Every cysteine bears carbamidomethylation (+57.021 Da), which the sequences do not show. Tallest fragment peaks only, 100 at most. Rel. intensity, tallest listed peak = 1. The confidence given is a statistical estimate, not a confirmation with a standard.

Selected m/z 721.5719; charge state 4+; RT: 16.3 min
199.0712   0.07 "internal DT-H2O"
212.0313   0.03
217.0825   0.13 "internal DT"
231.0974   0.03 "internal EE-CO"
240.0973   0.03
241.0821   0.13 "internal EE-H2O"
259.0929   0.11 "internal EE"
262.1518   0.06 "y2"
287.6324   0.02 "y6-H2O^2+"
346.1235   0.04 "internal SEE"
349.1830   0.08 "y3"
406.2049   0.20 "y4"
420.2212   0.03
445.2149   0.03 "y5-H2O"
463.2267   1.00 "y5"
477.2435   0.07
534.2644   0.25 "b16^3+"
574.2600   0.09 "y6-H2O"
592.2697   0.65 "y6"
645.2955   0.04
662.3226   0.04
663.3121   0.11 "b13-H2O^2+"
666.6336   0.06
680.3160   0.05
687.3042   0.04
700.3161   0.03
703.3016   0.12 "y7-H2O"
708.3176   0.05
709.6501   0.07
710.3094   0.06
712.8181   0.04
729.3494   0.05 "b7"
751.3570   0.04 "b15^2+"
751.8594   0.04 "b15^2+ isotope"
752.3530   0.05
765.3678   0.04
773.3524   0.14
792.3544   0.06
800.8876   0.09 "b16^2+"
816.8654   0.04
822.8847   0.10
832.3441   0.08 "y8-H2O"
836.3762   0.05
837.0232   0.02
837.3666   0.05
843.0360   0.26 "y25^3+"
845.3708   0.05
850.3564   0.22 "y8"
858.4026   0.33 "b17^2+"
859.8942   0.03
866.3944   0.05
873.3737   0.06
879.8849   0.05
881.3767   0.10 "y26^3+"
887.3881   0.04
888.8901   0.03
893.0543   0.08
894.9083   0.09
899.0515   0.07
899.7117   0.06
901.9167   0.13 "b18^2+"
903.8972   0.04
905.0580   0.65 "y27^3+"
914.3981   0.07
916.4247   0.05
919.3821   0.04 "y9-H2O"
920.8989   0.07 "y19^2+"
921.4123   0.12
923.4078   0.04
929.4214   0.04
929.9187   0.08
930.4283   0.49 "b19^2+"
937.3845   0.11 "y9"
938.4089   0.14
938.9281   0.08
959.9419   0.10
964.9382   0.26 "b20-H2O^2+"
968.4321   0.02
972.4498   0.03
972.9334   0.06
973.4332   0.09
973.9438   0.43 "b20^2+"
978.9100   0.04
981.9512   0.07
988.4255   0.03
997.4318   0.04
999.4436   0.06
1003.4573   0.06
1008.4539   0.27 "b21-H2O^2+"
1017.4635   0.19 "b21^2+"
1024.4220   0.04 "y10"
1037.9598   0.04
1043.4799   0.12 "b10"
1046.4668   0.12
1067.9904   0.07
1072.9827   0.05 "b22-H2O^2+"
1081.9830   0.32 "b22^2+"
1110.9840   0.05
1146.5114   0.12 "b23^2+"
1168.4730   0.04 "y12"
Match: AVADTRDQADGSRASVDSGSSEEQ(deam)GGSSR
Estimated confidence: 99%
Mods: deamidation on Q24 | Precursor error: +2.6 ppm | Matched intensity: 70% | Bond coverage: 18 of 28 | Source protein: Polymeric immunoglobulin receptor (PIGR, P01833) | Species: Homo sapiens | Measured neutral mass: 2882.258 Da | Order taken from the database: A1-V2, T5-D7, Q8-D10, G11-S15, S28-R29

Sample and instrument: Species of origin: Homo sapiens. The study asks whether peptides from dietary cow's milk proteins pass into human breast milk. Breast milk from mothers drinking a cup of bovine milk daily was compared, in blinded assays, with milk from mothers on a strict dairy-free diet, using LC-MS/MS peptide identification alongside Western blot and ELISA. The sample: material: breast milk. The sample was digested using trypsin. The technique used to fragment the peptides was HCD.